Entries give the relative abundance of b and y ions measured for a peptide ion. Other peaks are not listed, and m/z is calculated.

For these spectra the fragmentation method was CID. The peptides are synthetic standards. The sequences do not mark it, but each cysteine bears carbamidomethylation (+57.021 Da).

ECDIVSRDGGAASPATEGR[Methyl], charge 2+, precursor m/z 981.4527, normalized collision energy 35
405.107 2 b(3)
476.246 2 y(4)
518.192 1 b(4)
617.260 1 b(5)
629.810 1 y(13) 2+
644.336 8 y(6)
673.326 3 y(14) 2+
708.315 1 b(14) 2+
722.861 7 y(15) 2+
731.368 4 y(7)
779.403 100 y(16) 2+
802.405 10 y(8)
836.916 13 y(17) 2+
858.878 2 b(17) 2+
860.393 7 b(7)
873.442 8 y(9)
887.389 4 b(18) 2+
916.931 56 y(18) 2+
930.464 8 y(10)
975.420 14 b(8)
987.485 32 y(11)
1032.442 1 b(9)
1089.463 2 b(10)
1102.512 17 y(12)
1160.500 7 b(11)
1231.537 7 b(12)
1318.569 12 b(13)
1486.659 4 b(15)
1587.707 3 b(16)
1716.749 12 b(17)
1773.771 4 b(18)

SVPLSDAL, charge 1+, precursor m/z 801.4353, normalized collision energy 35
397.245 1 b(4)
484.277 5 b(5)
599.304 2 b(6)
615.335 100 y(6)
670.341 12 b(7)

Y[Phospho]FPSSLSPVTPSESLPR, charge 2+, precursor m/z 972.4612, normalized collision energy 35
385.256 2 y(3)
391.105 2 b(2)
472.288 6 y(4)
575.190 4 b(4)
601.330 2 y(5)
662.222 3 b(5)
688.362 2 y(6)
728.886 1 y(14) 2+
775.306 27 b(6)
777.412 82 y(15) 2+
785.415 57 y(7)
850.946 1 y(16) 2+
862.338 31 b(7)
886.463 33 y(8)
985.531 2 y(9)
1058.459 15 b(9)
1082.584 100 y(10)
1159.507 23 b(10)
1169.616 71 y(11)
1282.700 11 y(12)
1369.732 11 y(13)
1456.764 2 y(14)
1472.635 2 b(13)
1559.667 1 b(14)
1672.751 6 b(15)